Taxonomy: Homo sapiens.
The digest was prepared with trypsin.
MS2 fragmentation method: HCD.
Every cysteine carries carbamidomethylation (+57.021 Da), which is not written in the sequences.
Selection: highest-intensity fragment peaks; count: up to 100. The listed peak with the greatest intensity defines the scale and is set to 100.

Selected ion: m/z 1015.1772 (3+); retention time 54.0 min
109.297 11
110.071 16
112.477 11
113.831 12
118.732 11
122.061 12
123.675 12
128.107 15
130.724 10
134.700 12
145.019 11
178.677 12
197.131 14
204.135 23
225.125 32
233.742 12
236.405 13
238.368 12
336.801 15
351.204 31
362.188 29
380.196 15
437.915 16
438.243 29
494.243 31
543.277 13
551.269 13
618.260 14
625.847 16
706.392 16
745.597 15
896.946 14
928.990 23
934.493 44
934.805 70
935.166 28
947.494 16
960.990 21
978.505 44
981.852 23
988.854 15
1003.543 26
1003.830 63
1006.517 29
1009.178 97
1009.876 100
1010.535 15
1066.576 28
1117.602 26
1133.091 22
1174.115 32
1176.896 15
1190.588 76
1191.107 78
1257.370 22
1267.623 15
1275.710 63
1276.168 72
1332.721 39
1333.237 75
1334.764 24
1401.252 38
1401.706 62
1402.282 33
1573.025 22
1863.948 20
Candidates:
* [+42.0106]-LSHNGIFTLYSYRDPNTIETLQSFGK | 60%
Neutral mass: 3042.510 Da
Ion assignments: 1009.18: precursor-H2O+++, 1190.59: y20++, 225.13: b2-H2O, 351.20: y3, 494.24: b4, 438.24: y4, 362.19: b3-H2O, 204.14: y2, 960.99: b16++, 110.07: immonium H, 128.11: a1, 380.20: b3, 551.27: b5